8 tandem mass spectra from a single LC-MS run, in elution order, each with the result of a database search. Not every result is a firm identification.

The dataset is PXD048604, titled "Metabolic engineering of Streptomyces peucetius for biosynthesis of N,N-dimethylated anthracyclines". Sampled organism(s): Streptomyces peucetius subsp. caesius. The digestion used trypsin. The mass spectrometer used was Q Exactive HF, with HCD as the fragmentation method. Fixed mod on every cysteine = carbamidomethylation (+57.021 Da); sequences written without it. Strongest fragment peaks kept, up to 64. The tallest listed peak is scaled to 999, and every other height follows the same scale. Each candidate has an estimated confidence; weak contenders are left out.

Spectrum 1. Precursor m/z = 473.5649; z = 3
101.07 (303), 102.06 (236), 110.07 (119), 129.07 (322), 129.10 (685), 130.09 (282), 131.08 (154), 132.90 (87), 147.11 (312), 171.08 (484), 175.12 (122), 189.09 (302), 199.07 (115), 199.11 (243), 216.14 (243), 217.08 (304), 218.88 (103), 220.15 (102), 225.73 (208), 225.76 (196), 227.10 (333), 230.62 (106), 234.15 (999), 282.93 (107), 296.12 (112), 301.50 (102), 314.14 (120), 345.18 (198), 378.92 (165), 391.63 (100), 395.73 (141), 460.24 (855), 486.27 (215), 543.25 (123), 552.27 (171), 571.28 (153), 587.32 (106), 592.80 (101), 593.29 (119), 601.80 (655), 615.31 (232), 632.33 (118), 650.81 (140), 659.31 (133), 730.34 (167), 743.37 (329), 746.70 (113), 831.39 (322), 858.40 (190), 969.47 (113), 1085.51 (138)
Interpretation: TDVRTEEQPESK, probability 99%
Theoretical neutral mass: 1417.6685 Da
Mass error: +3.1 ppm
Explained intensity: 66%
Order taken from the database: R4-E7, P9-E10
Peak annotations:
101.07 303 Q immonium
102.06 236 E immonium
110.07 119 ?
129.07 322 ?
129.10 685 y1-H2O
130.09 282 y1-NH3
131.08 154 ?
132.90 87 ?
147.11 312 y1
171.08 484 ?
175.12 122 ?
189.09 302 a2
199.07 115 b2-H2O
199.11 243 int(PE-CO)
216.14 243 y2-H2O
217.08 304 b2
218.88 103 ?
220.15 102 ?
225.73 208 ?
225.76 196 ?
227.10 333 int(PE)
230.62 106 y4^2
234.15 999 y2
282.93 107 ?
296.12 112 int(PES-H2O)
301.50 102 ?
314.14 120 int(PES)
345.18 198 y3-H2O
378.92 165 ?
391.63 100 ?
395.73 141 ?
460.24 855 y4
486.27 215 int(VRTE)
543.25 123 ?
552.27 171 y9^2
571.28 153 y5-NH3
587.32 106 ?
592.80 101 y10-H2O^2
593.29 119 y10-NH3^2
601.80 655 y10^2
615.31 232 ?
632.33 118 ?
650.81 140 y11-NH3^2
659.31 133 y11^2
730.34 167 ?
743.37 329 ?
746.70 113 ?
831.39 322 b7
858.40 190 ?
969.47 113 ?
1085.51 138 y9-H2O

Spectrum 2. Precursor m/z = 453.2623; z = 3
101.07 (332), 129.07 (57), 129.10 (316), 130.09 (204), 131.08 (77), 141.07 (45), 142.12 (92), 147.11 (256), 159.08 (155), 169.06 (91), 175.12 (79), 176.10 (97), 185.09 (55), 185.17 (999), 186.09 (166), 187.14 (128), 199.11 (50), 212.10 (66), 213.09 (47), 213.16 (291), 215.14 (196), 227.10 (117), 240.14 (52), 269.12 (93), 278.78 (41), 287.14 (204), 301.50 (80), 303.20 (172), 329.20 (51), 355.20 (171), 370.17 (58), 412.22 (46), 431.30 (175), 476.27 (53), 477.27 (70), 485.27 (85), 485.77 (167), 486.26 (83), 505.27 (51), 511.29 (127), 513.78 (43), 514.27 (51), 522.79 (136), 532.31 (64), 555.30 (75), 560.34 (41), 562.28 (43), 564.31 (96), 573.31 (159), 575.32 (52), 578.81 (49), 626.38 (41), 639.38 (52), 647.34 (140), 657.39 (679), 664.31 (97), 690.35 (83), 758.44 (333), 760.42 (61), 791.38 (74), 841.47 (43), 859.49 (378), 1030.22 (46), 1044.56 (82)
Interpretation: VLTGQTTPEKGVK, probability 99%
Theoretical neutral mass: 1356.7613 Da
Mass error: +2.8 ppm
Explained intensity: 76%
Order taken from the database: V1-L2, G4-Q5, G11-V12
Peak annotations:
101.07 332 Q immonium
129.07 57 ?
129.10 316 y1-H2O
130.09 204 y1-NH3
131.08 77 int(TG-CO)
141.07 45 int(TG-H2O)
142.12 92 ?
147.11 256 y1
159.08 155 int(TG)
169.06 91 ?
175.12 79 ?
176.10 97 ?
185.09 55 ?
185.17 999 a2
186.09 166 int(GQ)
187.14 128 int(LT-CO)
199.11 50 int(TP)
212.10 66 ?
213.09 47 ?
213.16 291 b2
215.14 196 int(LT)
227.10 117 int(PE)
240.14 52 ?
269.12 93 int(TGQ-H2O)
278.78 41 ?
287.14 204 int(TGQ)
301.50 80 ?
303.20 172 y3
329.20 51 y6^2
355.20 171 int(PEK)
370.17 58 ?
412.22 46 int(PEKG)
431.30 175 y4
476.27 53 ?
477.27 70 ?
485.27 85 y9-H2O^2
485.77 167 ?
486.26 83 ?
505.27 51 ?
511.29 127 int(PEKGV)
513.78 43 y10-H2O^2
514.27 51 y10-NH3^2
522.79 136 y10^2
532.31 64 ?
555.30 75 ?
560.34 41 y5
562.28 43 ?
564.31 96 y11-H2O^2
573.31 159 y11^2
575.32 52 ?
578.81 49 ?
626.38 41 ?
639.38 52 y6-H2O
647.34 140 ?
657.39 679 y6
664.31 97 ?
690.35 83 ?
758.44 333 y7
760.42 61 ?
791.38 74 ?
841.47 43 y8-H2O
859.49 378 y8
1030.22 46 ?
1044.56 82 y10

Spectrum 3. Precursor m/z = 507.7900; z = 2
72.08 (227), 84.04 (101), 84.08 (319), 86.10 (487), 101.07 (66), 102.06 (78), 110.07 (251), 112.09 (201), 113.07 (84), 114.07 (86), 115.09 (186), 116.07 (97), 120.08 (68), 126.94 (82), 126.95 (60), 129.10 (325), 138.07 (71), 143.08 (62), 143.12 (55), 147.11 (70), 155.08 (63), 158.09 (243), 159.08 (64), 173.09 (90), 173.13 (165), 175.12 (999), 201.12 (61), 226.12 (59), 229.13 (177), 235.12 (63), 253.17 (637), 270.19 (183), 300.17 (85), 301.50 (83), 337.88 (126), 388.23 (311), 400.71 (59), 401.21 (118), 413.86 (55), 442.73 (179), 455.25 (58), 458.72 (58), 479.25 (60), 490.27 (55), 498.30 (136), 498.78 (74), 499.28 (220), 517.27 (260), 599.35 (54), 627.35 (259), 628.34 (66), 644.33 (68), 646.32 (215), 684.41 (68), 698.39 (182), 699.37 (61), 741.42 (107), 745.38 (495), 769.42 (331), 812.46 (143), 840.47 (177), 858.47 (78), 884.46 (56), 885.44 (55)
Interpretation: LRVEEAAAR, probability 99%
Theoretical neutral mass: 1013.5618 Da
Mass error: +3.6 ppm
Explained intensity: 68%
Order taken from the database: L1-R2
Peak annotations:
72.08 227 V immonium
84.04 101 E-H2O immonium
84.08 319 ?
86.10 487 L/I immonium
101.07 66 ?
102.06 78 E immonium
110.07 251 ?
112.09 201 R-NH3 immonium
113.07 84 ?
114.07 86 ?
115.09 186 int(AA-CO)
116.07 97 ?
120.08 68 ?
126.94 82 ?
126.95 60 ?
129.10 325 ?
138.07 71 ?
143.08 62 int(AA)
143.12 55 ?
147.11 70 ?
155.08 63 ?
158.09 243 y1-NH3
159.08 64 ?
173.09 90 ?
173.13 165 ?
175.12 999 y1
201.12 61 ?
226.12 59 ?
229.13 177 y2-NH3
235.12 63 ?
253.17 637 b2-NH3
270.19 183 b2
300.17 85 y3-NH3
301.50 83 ?
337.88 126 ?
388.23 311 y4
400.71 59 ?
401.21 118 ?
413.86 55 ?
442.73 179 y8-NH3^2
455.25 58 ?
458.72 58 ?
479.25 60 ?
490.27 55 ?
498.30 136 b4
498.78 74 parent-H2O^2
499.28 220 parent-NH3^2
517.27 260 y5
599.35 54 a5
627.35 259 b5
628.34 66 ?
644.33 68 ?
646.32 215 y6
684.41 68 ?
698.39 182 b6
699.37 61 ?
741.42 107 a7
745.38 495 y7
769.42 331 b7
812.46 143 a8
840.47 177 b8
858.47 78 ?
884.46 56 y8-NH3
885.44 55 ?

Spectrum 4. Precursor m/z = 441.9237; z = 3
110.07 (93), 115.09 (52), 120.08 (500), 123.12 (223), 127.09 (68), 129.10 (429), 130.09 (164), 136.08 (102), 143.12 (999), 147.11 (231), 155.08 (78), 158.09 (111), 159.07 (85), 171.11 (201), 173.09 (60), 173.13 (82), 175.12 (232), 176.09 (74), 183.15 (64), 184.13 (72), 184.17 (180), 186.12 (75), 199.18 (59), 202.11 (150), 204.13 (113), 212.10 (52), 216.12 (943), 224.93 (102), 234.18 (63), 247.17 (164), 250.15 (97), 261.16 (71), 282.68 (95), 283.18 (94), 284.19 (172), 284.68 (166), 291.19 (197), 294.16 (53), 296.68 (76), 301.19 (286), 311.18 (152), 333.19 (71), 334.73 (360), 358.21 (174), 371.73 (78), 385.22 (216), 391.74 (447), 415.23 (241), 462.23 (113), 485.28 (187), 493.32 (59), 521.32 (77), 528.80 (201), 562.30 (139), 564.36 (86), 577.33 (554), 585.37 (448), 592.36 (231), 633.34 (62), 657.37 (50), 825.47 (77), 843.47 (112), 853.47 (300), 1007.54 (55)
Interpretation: AVPGRPLAFGGPGK, probability 99%
Theoretical neutral mass: 1322.7459 Da
Mass error: +2.5 ppm
Explained intensity: 46%
Order taken from the database: A1-V2, G4-R5, P6-L7
Peak annotations:
110.07 93 ?
115.09 52 ?
120.08 500 F immonium
123.12 223 ?
127.09 68 ?
129.10 429 y1-H2O
130.09 164 y1-NH3
136.08 102 ?
143.12 999 a2
147.11 231 y1
155.08 78 ?
158.09 111 ?
159.07 85 ?
171.11 201 b2
173.09 60 ?
173.13 82 ?
175.12 232 ?
176.09 74 ?
183.15 64 ?
184.13 72 ?
184.17 180 ?
186.12 75 y2-H2O
199.18 59 ?
202.11 150 ?
204.13 113 y2
212.10 52 int(GGP)
216.12 943 ?
224.93 102 ?
234.18 63 ?
247.17 164 ?
250.15 97 b3-H2O
261.16 71 ?
282.68 95 ?
283.18 94 ?
284.19 172 ?
284.68 166 ?
291.19 197 ?
294.16 53 ?
296.68 76 ?
301.19 286 y3
311.18 152 int(PGR)
333.19 71 ?
334.73 360 ?
358.21 174 y4
371.73 78 ?
385.22 216 y12^3
391.74 447 ?
415.23 241 y5
462.23 113 ?
485.28 187 ?
493.32 59 ?
521.32 77 int(PGRPL)
528.80 201 y11^2
562.30 139 y6
564.36 86 ?
577.33 554 y12^2
585.37 448 ?
592.36 231 int(PGRPLA)
633.34 62 y7
657.37 50 ?
825.47 77 ?
843.47 112 y9
853.47 300 ?
1007.54 55 ?

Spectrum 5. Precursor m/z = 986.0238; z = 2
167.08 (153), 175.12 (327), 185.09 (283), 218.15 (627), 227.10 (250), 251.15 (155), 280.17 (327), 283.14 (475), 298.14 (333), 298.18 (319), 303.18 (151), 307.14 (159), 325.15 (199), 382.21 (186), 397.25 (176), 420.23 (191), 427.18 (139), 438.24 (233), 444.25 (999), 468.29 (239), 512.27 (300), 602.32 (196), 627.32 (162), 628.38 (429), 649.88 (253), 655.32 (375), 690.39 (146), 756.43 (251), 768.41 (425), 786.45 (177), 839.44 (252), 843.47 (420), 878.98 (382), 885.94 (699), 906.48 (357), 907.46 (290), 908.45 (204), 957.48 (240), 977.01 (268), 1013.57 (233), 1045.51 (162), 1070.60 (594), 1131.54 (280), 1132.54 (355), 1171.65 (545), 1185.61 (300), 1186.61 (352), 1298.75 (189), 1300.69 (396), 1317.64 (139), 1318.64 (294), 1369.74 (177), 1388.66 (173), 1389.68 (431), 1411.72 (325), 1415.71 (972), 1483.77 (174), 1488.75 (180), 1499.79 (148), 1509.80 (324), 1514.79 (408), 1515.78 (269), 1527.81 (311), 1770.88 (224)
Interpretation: VDTEIDKRLDALGTPEAK, probability 45% or VDTEIDKRIDALGTPEAK, probability 45%
I/L variants: identical fragment masses.
Peak annotations, taking the likeliest candidate:
167.08 153 ?
175.12 327 ?
185.09 283 ?
218.15 627 y2
227.10 250 ?
251.15 155 ?
280.17 327 ?
283.14 475 ?
298.14 333 b3-H2O
298.18 319 ?
303.18 151 ?
307.14 159 ?
325.15 199 ?
382.21 186 ?
397.25 176 ?
420.23 191 ?
427.18 139 b4-H2O
438.24 233 ?
444.25 999 y4
468.29 239 ?
512.27 300 ?
602.32 196 y6
627.32 162 ?
628.38 429 ?
649.88 253 y12^2
655.32 375 ?
690.39 146 ?
756.43 251 ?
768.41 425 ?
786.45 177 y8
839.44 252 ?
843.47 420 ?
878.98 382 y16^2
885.94 699 ?
906.48 357 ?
907.46 290 ?
908.45 204 ?
957.48 240 ?
977.01 268 parent-H2O^2
1013.57 233 ?
1045.51 162 ?
1070.60 594 b9
1131.54 280 ?
1132.54 355 ?
1171.65 545 ?
1185.61 300 b10
1186.61 352 b10+i
1298.75 189 y12
1300.69 396 ?
1317.64 139 ?
1318.64 294 ?
1369.74 177 b12
1388.66 173 ?
1389.68 431 ?
1411.72 325 ?
1415.71 972 ?
1483.77 174 ?
1488.75 180 ?
1499.79 148 ?
1509.80 324 b14-H2O
1514.79 408 ?
1515.78 269 ?
1527.81 311 b14
1770.88 224 ?
Likely co-fragmented peptide: SAPSLVDETGGLSGAPVKER (2+), giving y1 175.12, y5 628.38, y7 756.43, y8 843.47, y10 1013.57, y12 1171.65, y13 1300.69, y14 1415.71, y15 1514.79

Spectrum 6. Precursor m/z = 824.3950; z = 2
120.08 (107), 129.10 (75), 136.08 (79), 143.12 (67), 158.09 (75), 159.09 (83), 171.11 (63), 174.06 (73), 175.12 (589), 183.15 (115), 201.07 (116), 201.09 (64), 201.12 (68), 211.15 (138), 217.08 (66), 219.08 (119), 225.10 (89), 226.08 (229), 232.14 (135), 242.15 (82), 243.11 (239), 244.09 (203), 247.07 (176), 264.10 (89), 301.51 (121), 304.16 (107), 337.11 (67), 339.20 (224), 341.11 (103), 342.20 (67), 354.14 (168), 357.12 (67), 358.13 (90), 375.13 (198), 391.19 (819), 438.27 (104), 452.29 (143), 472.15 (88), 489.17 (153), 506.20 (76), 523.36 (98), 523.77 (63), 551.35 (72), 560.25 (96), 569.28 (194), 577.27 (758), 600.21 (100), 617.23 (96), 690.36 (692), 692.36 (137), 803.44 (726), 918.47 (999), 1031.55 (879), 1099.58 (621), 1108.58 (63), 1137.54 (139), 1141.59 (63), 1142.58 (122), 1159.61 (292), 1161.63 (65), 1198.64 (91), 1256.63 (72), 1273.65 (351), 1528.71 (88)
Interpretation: MDQNQLDILWSER, probability 99%
Theoretical neutral mass: 1646.7723 Da
Mass error: +1.9 ppm
Explained intensity: 66%
Order taken from the database: M1-D2
Peak annotations:
120.08 107 ?
129.10 75 ?
136.08 79 ?
143.12 67 ?
158.09 75 y1-NH3
159.09 83 W immonium
171.11 63 ?
174.06 73 ?
175.12 589 y1
183.15 115 ?
201.07 116 ?
201.09 64 ?
201.12 68 ?
211.15 138 ?
217.08 66 int(SE)
219.08 119 a2
225.10 89 ?
226.08 229 ?
232.14 135 ?
242.15 82 int(QL)
243.11 239 int(QN)
244.09 203 int(DQ)
247.07 176 b2
264.10 89 ?
301.51 121 ?
304.16 107 y2
337.11 67 ?
339.20 224 ?
341.11 103 ?
342.20 67 int(LDI)
354.14 168 ?
357.12 67 b3-H2O
358.13 90 int(DQN)
375.13 198 ?
391.19 819 y3
438.27 104 ?
452.29 143 ?
472.15 88 b4-NH3
489.17 153 b4
506.20 76 ?
523.36 98 ?
523.77 63 ?
551.35 72 ?
560.25 96 y4-NH3
569.28 194 ?
577.27 758 y4
600.21 100 b5-NH3
617.23 96 b5
690.36 692 y5
692.36 137 y11-H2O^2
803.44 726 y6
918.47 999 y7
1031.55 879 y8
1099.58 621 ?
1108.58 63 ?
1137.54 139 ?
1141.59 63 ?
1142.58 122 y9-NH3
1159.61 292 y9
1161.63 65 ?
1198.64 91 ?
1256.63 72 y10-NH3
1273.65 351 y10
1528.71 88 ?

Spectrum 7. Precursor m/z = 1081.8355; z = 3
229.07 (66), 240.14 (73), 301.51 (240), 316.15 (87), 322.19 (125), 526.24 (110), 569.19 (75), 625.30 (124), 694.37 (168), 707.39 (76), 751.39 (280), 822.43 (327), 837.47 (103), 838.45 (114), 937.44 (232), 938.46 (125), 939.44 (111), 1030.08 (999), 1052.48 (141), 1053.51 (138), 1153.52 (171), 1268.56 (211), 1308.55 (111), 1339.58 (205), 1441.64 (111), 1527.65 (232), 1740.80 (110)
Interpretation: TDVSYANEPGAHYVLVSTADTDDAGPFQFR, probability 90%
Theoretical neutral mass: 3242.4793 Da
Mass error: +1.7 ppm
Explained intensity: 50%
Order taken from the database: T1-V3, S4-V16, S17-T18, P26-Q28, F29-R30
Peak annotations:
229.07 66 ?
240.14 73 ?
301.51 240 ?
316.15 87 b3
322.19 125 y2
526.24 110 int(PGAHY)
569.19 75 ?
625.30 124 int(PGAHYV)
694.37 168 y5
707.39 76 ?
751.39 280 y6
822.43 327 y7
837.47 103 ?
838.45 114 ?
937.44 232 y8
938.46 125 ?
939.44 111 ?
1030.08 999 ?
1052.48 141 y9
1053.51 138 ?
1153.52 171 y10
1268.56 211 y11
1308.55 111 ?
1339.58 205 y12
1441.64 111 ?
1527.65 232 y14
1740.80 110 ?

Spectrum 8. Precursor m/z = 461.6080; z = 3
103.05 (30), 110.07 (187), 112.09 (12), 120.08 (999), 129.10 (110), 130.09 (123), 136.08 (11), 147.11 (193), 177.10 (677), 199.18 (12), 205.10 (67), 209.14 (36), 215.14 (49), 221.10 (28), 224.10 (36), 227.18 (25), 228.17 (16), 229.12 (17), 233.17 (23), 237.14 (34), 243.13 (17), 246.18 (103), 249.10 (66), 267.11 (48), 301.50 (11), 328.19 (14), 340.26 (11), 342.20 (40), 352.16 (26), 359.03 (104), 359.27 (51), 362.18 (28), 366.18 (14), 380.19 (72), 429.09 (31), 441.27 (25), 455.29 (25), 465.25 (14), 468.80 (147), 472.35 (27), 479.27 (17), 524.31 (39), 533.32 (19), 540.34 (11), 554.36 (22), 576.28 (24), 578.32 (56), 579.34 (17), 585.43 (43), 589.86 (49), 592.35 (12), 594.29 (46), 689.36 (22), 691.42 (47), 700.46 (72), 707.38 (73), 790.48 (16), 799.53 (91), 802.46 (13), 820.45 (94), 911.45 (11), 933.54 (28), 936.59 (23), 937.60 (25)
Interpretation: GFLEHVDLLLVK, probability 99%
Theoretical neutral mass: 1381.7969 Da
Mass error: +3.8 ppm
Explained intensity: 83%
Order taken from the database: G1-F2
Peak annotations:
103.05 30 ?
110.07 187 H immonium
112.09 12 ?
120.08 999 F immonium
129.10 110 y1-H2O
130.09 123 y1-NH3
136.08 11 ?
147.11 193 y1
177.10 677 a2
199.18 12 int(LL-CO)
205.10 67 b2
209.14 36 int(HV-CO)
215.14 49 int(LE-CO)
221.10 28 ?
224.10 36 ?
227.18 25 int(LL)
228.17 16 y2-H2O
229.12 17 int(DL)
233.17 23 ?
237.14 34 int(HV)
243.13 17 int(LE)
246.18 103 y2
249.10 66 int(EH-H2O)
267.11 48 int(EH)
301.50 11 ?
328.19 14 int(VDL)
340.26 11 int(LLL)
342.20 40 int(DLL)
352.16 26 int(HVD)
359.03 104 ?
359.27 51 y3
362.18 28 int(LEH-H2O)
366.18 14 int(EHV)
380.19 72 int(LEH)
429.09 31 ?
441.27 25 int(VDLL)
455.29 25 int(DLLL)
465.25 14 int(HVDL)
468.80 147 y8^2
472.35 27 y4
479.27 17 int(LEHV)
524.31 39 y9-H2O^2
533.32 19 y9^2
540.34 11 ?
554.36 22 ?
576.28 24 ?
578.32 56 ?
579.34 17 ?
585.43 43 y5
589.86 49 y10^2
592.35 12 ?
594.29 46 ?
689.36 22 ?
691.42 47 ?
700.46 72 y6
707.38 73 ?
790.48 16 ?
799.53 91 y7
802.46 13 ?
820.45 94 ?
911.45 11 b8
933.54 28 ?
936.59 23 y8
937.60 25 y8+i